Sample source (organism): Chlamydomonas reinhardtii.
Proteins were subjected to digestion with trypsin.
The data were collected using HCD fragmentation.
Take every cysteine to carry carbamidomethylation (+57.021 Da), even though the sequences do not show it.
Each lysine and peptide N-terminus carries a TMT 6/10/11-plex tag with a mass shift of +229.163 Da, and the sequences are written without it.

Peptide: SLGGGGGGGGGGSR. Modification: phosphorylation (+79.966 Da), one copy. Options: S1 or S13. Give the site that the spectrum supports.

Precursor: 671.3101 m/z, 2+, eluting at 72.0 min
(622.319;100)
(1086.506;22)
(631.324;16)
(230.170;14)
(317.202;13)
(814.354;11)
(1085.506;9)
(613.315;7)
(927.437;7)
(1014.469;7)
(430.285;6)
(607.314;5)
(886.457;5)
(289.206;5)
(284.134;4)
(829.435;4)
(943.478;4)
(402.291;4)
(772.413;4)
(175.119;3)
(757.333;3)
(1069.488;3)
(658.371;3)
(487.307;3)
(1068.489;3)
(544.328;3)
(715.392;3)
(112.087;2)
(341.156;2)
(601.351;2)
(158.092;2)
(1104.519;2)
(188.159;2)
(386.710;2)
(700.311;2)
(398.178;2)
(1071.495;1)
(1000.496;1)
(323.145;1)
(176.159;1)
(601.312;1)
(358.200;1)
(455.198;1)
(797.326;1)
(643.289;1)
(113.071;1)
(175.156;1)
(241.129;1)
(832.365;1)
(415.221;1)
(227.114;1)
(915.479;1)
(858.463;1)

The modification resides on S13; written in full, SLGGGGGGGGGGS(ph)R. For b_1 at 317.202, b_2 at 430.285 and b_10 at 886.457, S13 gives a match and placement on S1 gives none.

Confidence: almost certain
Ions assigned: 175.119 y_1, 317.202 b_1, 430.285 b_2, 487.307 b_3, 544.328 b_4, 601.351 b_5, 658.371 b_6, 715.392 b_7, 772.413 b_8, 829.435 b_9, 886.457 b_10, 943.478 b_11, 1000.496 b_12, 158.092 y_1-NH3, 643.289 y_9-H3PO4, 700.311 y_10-H3PO4, 757.333 y_11-H3PO4, 814.354 y_12-H3PO4, 927.437 y_13-H3PO4, 289.206 a_1, 402.291 a_2, 858.463 a_10, 915.479 a_11, 622.319 precursor-H3PO4++, 112.087 immonium R-NH3, 230.170 intact tag